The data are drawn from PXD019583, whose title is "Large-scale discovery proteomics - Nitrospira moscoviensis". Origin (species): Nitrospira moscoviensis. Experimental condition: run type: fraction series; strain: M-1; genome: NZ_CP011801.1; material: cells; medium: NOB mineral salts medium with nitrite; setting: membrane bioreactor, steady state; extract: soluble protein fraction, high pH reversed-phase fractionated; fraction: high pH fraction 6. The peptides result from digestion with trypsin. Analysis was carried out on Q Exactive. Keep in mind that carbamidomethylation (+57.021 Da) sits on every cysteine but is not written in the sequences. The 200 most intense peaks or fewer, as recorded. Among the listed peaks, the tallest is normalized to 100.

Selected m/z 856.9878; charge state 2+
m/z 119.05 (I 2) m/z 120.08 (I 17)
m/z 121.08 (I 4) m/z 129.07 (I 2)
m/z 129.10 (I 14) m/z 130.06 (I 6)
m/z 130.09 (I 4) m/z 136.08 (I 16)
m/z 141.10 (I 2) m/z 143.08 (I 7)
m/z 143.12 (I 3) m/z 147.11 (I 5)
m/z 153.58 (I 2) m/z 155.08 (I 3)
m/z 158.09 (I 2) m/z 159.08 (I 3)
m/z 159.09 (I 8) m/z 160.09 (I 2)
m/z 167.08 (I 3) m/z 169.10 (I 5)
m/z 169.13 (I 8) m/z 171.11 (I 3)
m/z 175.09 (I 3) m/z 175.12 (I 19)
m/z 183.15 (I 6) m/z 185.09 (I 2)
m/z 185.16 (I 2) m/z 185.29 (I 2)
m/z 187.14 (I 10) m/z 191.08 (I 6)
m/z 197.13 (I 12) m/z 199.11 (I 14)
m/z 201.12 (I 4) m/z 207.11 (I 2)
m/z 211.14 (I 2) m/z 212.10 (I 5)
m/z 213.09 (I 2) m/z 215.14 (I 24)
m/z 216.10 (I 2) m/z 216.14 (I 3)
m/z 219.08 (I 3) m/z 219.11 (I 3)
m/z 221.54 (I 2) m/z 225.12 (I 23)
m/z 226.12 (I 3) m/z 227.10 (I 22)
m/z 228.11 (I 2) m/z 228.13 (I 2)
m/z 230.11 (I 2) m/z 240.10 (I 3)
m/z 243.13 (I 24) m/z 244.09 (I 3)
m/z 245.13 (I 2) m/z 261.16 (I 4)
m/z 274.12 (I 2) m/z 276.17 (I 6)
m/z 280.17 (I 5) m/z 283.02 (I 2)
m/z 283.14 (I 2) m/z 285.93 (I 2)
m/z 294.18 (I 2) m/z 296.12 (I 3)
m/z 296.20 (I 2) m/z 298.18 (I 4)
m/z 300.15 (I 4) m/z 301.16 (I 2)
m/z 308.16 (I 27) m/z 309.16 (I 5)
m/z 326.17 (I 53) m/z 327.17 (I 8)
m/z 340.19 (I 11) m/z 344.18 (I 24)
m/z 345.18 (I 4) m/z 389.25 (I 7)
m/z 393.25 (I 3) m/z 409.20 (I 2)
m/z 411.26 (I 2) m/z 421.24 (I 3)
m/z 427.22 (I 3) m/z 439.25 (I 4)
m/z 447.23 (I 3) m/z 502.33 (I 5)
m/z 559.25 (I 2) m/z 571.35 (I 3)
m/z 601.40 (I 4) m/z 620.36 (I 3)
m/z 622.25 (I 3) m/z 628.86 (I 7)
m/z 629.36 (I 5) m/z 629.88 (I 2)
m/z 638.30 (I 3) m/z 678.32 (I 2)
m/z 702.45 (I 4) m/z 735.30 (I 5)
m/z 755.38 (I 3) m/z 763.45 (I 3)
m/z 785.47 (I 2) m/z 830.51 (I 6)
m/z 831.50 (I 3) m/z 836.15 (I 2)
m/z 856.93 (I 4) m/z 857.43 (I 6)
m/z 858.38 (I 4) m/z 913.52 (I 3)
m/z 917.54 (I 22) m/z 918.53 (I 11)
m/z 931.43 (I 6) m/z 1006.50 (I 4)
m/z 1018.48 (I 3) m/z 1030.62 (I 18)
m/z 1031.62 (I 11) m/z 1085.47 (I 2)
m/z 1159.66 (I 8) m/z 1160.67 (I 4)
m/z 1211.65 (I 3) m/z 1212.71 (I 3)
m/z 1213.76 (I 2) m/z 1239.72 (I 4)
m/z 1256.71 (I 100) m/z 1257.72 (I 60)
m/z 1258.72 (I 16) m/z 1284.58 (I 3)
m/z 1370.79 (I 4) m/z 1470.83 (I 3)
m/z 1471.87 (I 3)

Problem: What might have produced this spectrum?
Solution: ELTLPELSQTVILTR - secure

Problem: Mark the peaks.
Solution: {"1256.71": "y11", "1257.72": "y11 M+1", "326.17": "b3-H2O", "215.14": "a2", "344.18": "b3", "243.13": "b2", "225.12": "b2-H2O", "227.10": "PE internal", "917.54": "y8", "175.12": "y1", "1030.62": "y9", "1258.72": "y11 M+2", "199.11": "PE-CO internal", "918.53": "y8 M+1", "340.19": "LPE internal", "1031.62": "y9 M+1", "327.17": "b3-H2O M+1", "1159.66": "y10", "628.86": "y11++", "389.25": "y3", "183.15": "LP-CO internal", "276.17": "y2", "830.51": "y7", "502.33": "y4", "629.36": "y11++ M+1", "212.10": "QT-H2O internal", "601.40": "y5", "439.25": "b4-H2O", "1160.67": "y10 M+1", "201.12": "LS internal", "702.45": "y6", "345.18": "b3 M+1", "216.14": "a2 M+1", "427.22": "PELS internal", "1470.83": "y13", "1211.65": "b11", "620.36": "y11-NH3++", "230.11": "QT internal", "158.09": "y1-NH3", "216.10": "SQ internal", "228.11": "PE internal M+1", "211.14": "LP internal"}

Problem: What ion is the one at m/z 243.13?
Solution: m/z 243.13 is due to b2, that is, the first 2 residues (EL), charge 1+.

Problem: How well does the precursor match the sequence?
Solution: With a calculated m/z of 856.9933, the error comes to -6.4 ppm.

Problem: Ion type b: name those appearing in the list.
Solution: b2, b3 and b11.

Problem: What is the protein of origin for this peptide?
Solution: Precorrin-4 C(11)-methyltransferase (cobM, A0A0K2GAQ3), residues 123 to 137.